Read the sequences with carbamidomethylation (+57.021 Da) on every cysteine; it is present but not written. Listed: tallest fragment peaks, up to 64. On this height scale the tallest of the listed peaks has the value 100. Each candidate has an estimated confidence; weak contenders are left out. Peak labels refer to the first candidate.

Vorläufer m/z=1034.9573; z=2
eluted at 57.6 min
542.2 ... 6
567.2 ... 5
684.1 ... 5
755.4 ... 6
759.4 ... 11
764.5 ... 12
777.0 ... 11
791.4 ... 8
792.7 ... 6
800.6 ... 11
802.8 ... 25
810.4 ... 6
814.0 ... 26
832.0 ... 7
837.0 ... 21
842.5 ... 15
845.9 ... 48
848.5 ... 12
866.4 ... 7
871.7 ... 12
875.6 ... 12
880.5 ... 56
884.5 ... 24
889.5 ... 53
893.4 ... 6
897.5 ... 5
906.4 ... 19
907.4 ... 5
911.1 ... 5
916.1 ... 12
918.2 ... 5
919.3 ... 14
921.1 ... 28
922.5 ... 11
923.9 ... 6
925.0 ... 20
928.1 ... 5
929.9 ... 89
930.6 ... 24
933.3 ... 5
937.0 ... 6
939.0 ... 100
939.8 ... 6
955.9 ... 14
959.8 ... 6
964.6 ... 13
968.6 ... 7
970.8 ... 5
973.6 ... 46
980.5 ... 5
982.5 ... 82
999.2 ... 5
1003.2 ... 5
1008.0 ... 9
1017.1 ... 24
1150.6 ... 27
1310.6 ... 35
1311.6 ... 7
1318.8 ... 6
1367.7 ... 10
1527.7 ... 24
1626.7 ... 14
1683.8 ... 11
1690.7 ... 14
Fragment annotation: [(542.2, "y5"), (759.4, "y7 +GC"), (919.3, "y8 +C"), (1626.7, "y14"), (814.0, "y14^2"), (1683.8, "y15 +G"), (842.5, "y15^2"), (906.4, "y16^2 +Q"), (955.9, "y17^2 +V"), (922.5, "b9"), (1150.6, "b11 +DL"), (1310.6, "b12 +C"), (1367.7, "b13 +G"), (1527.7, "b14 +C"), (764.5, "b14^2"), (1690.7, "b15 +Y"), (845.9, "b15^2"), (889.5, "b16^2 +S"), (939.0, "b17^2 +V"), (897.5, "y16-18^2"), (880.5, "b16-18^2"), (929.9, "b17-18^2"), (973.6, "b18-18^2"), (982.5, "b18^2 or y18-18^2"), (1311.6, "b12 isotope")]
Matches:
  SAVQGPPERDLCGCYSVSS	confident, 99%
Modifications: only the fixed ones
Elemental formula: C84H133N25O32S2
Theoretical neutral mass: 2067.8990 Da
Precursor mass error: +0.5 ppm
Explained intensity: 65%
Bond coverage: 12 of 18
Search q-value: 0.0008
Specificity: one end was not made by the enzyme

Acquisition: Taxonomy: Homo sapiens. Recorded for this sample: method: Orbitrap Fusion Lumos, trypsin digest, CID. Proteins were cut into peptides with trypsin. Acquired with CID fragmentation. Fragments were measured at unit resolution, so match them within 0.5 m/z.